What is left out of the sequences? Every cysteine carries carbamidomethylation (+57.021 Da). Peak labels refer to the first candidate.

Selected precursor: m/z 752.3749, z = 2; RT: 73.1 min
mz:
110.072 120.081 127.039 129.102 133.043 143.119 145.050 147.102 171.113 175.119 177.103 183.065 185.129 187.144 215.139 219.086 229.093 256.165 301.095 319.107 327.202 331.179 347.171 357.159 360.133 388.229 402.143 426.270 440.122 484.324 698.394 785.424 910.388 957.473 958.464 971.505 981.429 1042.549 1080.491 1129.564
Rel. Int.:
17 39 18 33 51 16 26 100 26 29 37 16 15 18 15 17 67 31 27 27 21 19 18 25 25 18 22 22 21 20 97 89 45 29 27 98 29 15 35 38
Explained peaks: 175.119 [y1], 698.394 [y7], 785.424 [y8], 971.505 [y9], 1042.549 [y10], 1129.564 [y11], 215.139 [b2], 357.159 [b3-H2O], 187.144 [a2], 347.171 [a3], 256.165 [int(ALA)], 301.095 [int(CSA-H2O)], 319.107 [int(CSA)], 133.043 [Imm-C(cam)]
Proposed sequence: ITCSAWSPALANGR
Estimated probability: 0.99
Modifications: only the fixed ones; Calculated mass: 1502.7300 Da; Mass error: +3.5 ppm; Cleavages seen: 7 of 13; Species: Chlamydomonas reinhardtii; Observed mass: 1502.735 Da; Order not fixed by the main ion series: I1-T2, P8-G13

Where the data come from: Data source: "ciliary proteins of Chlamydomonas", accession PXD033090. In terms of species, the sample is from Chlamydomonas reinhardtii. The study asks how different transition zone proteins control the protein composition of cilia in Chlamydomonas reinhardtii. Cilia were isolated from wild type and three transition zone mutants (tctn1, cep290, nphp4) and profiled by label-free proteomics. Digestion of the proteins employed trypsin. Recorded with HCD fragmentation (instrument: Q Exactive HF).